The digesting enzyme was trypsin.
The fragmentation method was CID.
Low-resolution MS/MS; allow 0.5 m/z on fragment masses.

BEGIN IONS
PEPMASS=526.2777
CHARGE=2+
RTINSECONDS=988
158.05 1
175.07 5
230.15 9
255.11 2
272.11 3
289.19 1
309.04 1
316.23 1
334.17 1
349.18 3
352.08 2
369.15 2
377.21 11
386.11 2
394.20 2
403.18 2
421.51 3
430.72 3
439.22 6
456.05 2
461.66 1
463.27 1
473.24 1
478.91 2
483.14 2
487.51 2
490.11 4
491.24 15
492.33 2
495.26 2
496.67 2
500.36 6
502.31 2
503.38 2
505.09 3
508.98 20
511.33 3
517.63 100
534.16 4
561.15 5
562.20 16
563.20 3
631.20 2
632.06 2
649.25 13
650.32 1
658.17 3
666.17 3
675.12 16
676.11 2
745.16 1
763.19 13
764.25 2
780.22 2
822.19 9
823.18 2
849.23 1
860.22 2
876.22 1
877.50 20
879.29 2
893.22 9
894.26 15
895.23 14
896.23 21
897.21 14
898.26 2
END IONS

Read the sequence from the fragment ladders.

Precursor: m/z 526.2777; charge: 2+; neutral mass: 1050.541 Da.

The y series goes from the C-terminus, and its starting value is water plus a proton (19.018):
y1 175.07: +156.05 = R
y 490.11: +315.04 = maybe E + W; order not shown
y 561.15: +71.04 = A
y 675.12: +113.97 = N
From the last y ion to the intact peptide (MH+): 376.43 = F with the terminal +229.16

b fragments, read from the N-terminus, starting with one proton (1.007):
b1 377.21: +376.20 = F with the terminal +229.16
b2 491.24: +114.03 = N
b3 562.20: +70.96 = A
b4 649.25: +87.05 = S
b5 763.19: +113.94 = N
Last b -> MH+ - H2O (whole peptide): 270.35 = maybe N + R; order not shown

The complement of y 175.07 lies 114.30 from b 763.19: N

The peptide comes out as [TMT6plex]-FNASNNR, calculated mass 1050.541 Da.

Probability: 99%
Marked peaks:
* 517.63 = parent-18^2+
* 675.12 = y6
* 562.20 = b3
* 491.24 = b2
* 649.25 = b4
* 763.19 = b5
* 377.21 = b1
* 561.15 = y5
* 175.07 = y1
* 490.11 = y4
* 534.16 = a3
* 349.18 = a1
* 658.17 = y6-17
* 563.20 = b3 M+1
* 676.11 = y6 M+1
* 492.33 = b2 M+1
* 386.11 = y3-17
* 764.25 = b5 M+1
* 650.32 = b4 M+1